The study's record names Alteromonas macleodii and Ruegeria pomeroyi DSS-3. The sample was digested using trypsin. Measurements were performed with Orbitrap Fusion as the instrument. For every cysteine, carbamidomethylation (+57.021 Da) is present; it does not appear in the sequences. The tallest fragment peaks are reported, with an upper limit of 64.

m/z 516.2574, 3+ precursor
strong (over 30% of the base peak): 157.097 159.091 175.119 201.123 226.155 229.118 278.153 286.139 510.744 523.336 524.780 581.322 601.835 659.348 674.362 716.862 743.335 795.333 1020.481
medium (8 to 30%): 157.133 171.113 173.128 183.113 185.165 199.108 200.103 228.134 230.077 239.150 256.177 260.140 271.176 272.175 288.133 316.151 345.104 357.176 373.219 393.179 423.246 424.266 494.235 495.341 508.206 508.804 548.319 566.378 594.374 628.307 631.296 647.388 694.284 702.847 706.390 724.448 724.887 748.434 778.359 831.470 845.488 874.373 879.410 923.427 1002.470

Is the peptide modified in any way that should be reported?
No, none to report.

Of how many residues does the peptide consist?
14 amino acid residues.

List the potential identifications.
1. AAGVEVPKTWDDMK - 99%

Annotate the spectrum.
Imm-W = 159.091, b3 = 200.103, AGV internal = 228.134, y2-H2O = 260.140, y2 = 278.153, GVE internal = 286.139, AGVE internal = 357.176, y3 = 393.179, y4 = 508.206, y8++ = 510.744, PKTWD internal = 628.307, y5 = 694.284, y12++ = 702.847, PKTWDD internal = 743.335, y6 = 795.333, y7 = 923.427, y8-H2O = 1002.470, y8 = 1020.481